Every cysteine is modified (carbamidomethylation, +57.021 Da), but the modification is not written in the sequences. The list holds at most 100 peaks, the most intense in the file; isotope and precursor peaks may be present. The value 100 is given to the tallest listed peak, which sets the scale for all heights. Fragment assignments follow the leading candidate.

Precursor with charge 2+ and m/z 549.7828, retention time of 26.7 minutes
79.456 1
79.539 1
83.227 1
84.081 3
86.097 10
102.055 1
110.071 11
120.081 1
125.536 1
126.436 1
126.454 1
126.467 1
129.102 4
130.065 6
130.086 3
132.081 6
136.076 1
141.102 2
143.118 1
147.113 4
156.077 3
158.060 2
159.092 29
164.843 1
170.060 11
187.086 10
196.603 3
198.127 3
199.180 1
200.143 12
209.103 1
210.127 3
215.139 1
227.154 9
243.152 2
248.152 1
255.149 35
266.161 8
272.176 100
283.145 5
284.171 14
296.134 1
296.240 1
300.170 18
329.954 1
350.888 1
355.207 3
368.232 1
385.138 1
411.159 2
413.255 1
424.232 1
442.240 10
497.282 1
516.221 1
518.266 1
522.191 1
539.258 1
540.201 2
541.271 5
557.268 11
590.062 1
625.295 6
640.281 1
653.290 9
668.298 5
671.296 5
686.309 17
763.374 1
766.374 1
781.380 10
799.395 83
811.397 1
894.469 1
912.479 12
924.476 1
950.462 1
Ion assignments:
  84.081 immonium K-NH3
  86.097 immonium L/I
  102.055 immonium E
  110.071 immonium H
  129.102 y1-H2O
  130.086 y1-NH3
  147.113 y1
  159.092 immonium W
  209.103 int. AH
  266.161 y2-H2O
  272.176 a2
  284.171 y2
  296.134 int. SAH
  300.170 b2
  355.207 y3
  411.159 int. DSAH
  413.255 b3
  424.232 y4-H2O
  442.240 y4
  539.258 y5-H2O
  541.271 precursor-NH3++
  557.268 y5
  668.298 y6-H2O
  686.309 y6
  781.380 y7-H2O
  799.395 y7
  894.469 y8-H2O
  912.479 y8
Best candidate: WILEDSAHK
Match confidence: almost certain
Mods: none | Molecular formula: C50H75N13O15 | Matched intensity: 70% | Bond coverage: 8 of 8 | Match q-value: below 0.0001 | Protein: Transketolase-like pyrimidine-binding domain-containing protein (SMACR_04160, A0A8S8ZP83) | Residues: 315-323 | Observed mass: 1097.551 Da | Order taken from the database: none

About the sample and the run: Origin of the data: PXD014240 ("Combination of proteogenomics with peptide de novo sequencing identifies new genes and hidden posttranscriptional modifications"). Organism of origin: Sordaria macrospora. Recorded for this sample: strain: R19027 (wild type); genotype: wild type; genome: PRJNA391581; material: mycelium; time: 7 days; medium: BMM liquid medium; method: trypsin digestion, pH 8. Protease used: trypsin.